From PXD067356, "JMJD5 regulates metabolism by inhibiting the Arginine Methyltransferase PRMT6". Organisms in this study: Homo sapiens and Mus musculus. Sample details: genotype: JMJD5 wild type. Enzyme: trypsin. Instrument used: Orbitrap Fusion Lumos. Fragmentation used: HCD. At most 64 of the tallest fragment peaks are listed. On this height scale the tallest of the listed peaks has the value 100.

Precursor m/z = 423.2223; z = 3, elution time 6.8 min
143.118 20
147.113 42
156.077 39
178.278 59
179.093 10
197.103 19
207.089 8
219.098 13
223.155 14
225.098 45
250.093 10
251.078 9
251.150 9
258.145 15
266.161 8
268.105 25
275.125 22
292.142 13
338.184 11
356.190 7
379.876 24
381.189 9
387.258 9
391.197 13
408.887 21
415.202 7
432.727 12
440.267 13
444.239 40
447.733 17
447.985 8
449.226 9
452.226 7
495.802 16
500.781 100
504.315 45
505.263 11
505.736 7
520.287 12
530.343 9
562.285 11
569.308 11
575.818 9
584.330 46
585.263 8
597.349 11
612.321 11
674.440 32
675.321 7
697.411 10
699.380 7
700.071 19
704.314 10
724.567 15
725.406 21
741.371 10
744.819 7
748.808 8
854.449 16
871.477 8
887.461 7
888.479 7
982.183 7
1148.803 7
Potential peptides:
1) [Carbamyl]-SHLARQQQEK: 75%
Neutral mass: 1266.645 Da
Annotated peaks:
143.118 20 n/a
147.113 42 y1
156.077 39 n/a
178.278 59 n/a
179.093 10 n/a
197.103 19 n/a
207.089 8 n/a
219.098 13 n/a
223.155 14 n/a
225.098 45 n/a
250.093 10 b2-H2O
251.078 9 n/a
251.150 9 n/a
258.145 15 y2-H2O
266.161 8 n/a
268.105 25 b2
275.125 22 n/a
292.142 13 n/a
338.184 11 n/a
356.190 7 n/a
379.876 24 y9+++
381.189 9 b3
387.258 9 n/a
391.197 13 n/a
408.887 21 n/a
415.202 7 n/a
432.727 12 b7++
440.267 13 n/a
444.239 40 y7++
447.733 17 n/a
447.985 8 n/a
449.226 9 n/a
452.226 7 b4
495.802 16 n/a
500.781 100 y8++
504.315 45 n/a
505.263 11 n/a
505.736 7 n/a
520.287 12 n/a
530.343 9 n/a
562.285 11 n/a
569.308 11 y9++
575.818 9 n/a
584.330 46 n/a
585.263 8 n/a
597.349 11 n/a
612.321 11 n/a
674.440 32 n/a
675.321 7 n/a
697.411 10 n/a
699.380 7 n/a
700.071 19 n/a
704.314 10 n/a
724.567 15 n/a
725.406 21 n/a
741.371 10 n/a
744.819 7 n/a
748.808 8 n/a
854.449 16 n/a
871.477 8 n/a
887.461 7 n/a
888.479 7 n/a
982.183 7 n/a
1148.803 7 n/a